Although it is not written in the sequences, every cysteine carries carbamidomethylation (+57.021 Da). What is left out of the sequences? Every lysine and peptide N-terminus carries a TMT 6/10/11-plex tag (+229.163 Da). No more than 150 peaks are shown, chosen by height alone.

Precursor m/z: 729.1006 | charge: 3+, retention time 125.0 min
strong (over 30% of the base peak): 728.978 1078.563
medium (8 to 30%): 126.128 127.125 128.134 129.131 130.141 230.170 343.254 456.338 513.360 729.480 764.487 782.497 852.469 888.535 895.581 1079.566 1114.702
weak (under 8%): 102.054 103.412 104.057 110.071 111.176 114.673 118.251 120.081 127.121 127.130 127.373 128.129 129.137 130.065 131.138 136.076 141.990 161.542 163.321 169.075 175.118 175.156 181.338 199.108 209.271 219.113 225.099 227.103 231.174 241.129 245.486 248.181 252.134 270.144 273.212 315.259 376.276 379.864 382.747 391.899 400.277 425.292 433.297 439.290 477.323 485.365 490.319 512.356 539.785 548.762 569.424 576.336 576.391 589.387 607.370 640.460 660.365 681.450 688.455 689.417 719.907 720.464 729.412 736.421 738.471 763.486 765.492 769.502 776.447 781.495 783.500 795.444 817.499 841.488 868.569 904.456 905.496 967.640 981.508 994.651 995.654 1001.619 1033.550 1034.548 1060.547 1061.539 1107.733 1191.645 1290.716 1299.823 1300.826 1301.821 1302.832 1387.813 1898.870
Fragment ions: 175.118 y1 +R, 607.370 y5, 795.444 y7 +TS, 852.469 y8 +G, 981.508 y9 +E, 1078.563 y10 +P, 539.785 y10++, 1191.645 y11 +L, 1290.716 y12 +V, 343.254 b1 +L, 400.277 b2 +G, 513.360 b3 +I, 681.450 b5 +PA, 782.497 b6 +T, 895.581 b7 +I, 994.651 b8 +V, 1107.733 b9 +L, 1060.547 y10-H2O, 1061.539 y10-NH3, 764.487 b6-H2O, 315.259 a1, 485.365 a3, 199.108 internal PE-CO, 227.103 internal PE, 252.134 internal PAT-H2O, 270.144 internal PAT, 102.054 E immonium, 110.071 H immonium, 230.170 tag ion, 126.128 reporter, 127.121 reporter, 127.125 reporter, 127.130 reporter, 128.129 reporter, 128.134 reporter, 129.131 reporter, 129.137 reporter, 130.141 reporter, 131.138 reporter, 231.174 tag ion 13C, 765.492 b6-H2O 13C, 783.500 b6 13C, 995.654 b8 13C, 1079.566 y10 13C
First choice: LGIPATIVLPEGTSPHVVR 0.99
Modified residues: only the fixed ones | Molecular formula: C97[13C]4H170N25[15N]O27 | Monoisotopic mass: 2184.2833 Da | Precursor mass error: -1.5 ppm | Bonds covered: 13 of 18 | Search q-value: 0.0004 | Protein: L-serine deaminase (SDSL, A0ABI7XTK5) | Protein positions: 99-117 | Organism: Felis catus

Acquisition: The sample under study is from Felis catus. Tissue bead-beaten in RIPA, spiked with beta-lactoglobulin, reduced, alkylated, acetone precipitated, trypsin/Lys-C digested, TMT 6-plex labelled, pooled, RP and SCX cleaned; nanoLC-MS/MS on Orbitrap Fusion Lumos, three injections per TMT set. Recorded for this sample: material: kidney medulla. Protease for the digest: trypsin. The experiment used Orbitrap Fusion Lumos as its mass spectrometer.